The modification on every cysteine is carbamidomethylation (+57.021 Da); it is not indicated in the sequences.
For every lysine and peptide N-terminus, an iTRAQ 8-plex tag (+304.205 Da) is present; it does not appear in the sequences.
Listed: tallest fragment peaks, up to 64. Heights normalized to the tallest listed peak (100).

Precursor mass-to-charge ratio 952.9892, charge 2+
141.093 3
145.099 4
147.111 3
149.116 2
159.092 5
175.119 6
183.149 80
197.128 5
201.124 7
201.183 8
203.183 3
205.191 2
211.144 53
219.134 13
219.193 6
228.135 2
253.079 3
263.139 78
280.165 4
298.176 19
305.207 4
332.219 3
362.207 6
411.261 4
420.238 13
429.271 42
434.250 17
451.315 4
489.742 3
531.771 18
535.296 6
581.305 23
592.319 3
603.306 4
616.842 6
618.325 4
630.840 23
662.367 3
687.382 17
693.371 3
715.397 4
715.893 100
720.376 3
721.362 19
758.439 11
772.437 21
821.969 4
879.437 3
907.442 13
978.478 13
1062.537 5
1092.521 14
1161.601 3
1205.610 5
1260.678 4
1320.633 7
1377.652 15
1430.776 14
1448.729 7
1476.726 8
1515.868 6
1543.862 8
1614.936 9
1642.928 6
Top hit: ETGEWANLDGVPISL (confident)
Formula: C78[13C]7H133N20[15N]O28 | Calculated monoisotopic mass: 1903.9834 Da | Intensity explained: 28% | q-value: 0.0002 | Observed mass: 1903.964 Da
What each peak is: 219.134: y2; 332.219: y3; 429.271: y4; 434.250: b1; 535.296: b2; 592.319: b3; 721.362: b4; 907.442: b5; 978.478: b6; 1092.521: b7; 1205.610: b8; 1320.633: b9; 1377.652: b10; 1476.726: b11; 201.124: y2-H2O; 411.261: y4-H2O; 693.371: a4; 1448.729: a11; 280.165: int. PIS-H2O; 298.176: int. PIS; 159.092: imm(W)

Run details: Sample origin: Penaeus vannamei. Conditions of this sample: material: hepatopancreas; treatment: white spot syndrome virus infection; time: 12 h post infection. The enzyme used for digestion was trypsin. Instrument = Q Exactive HF.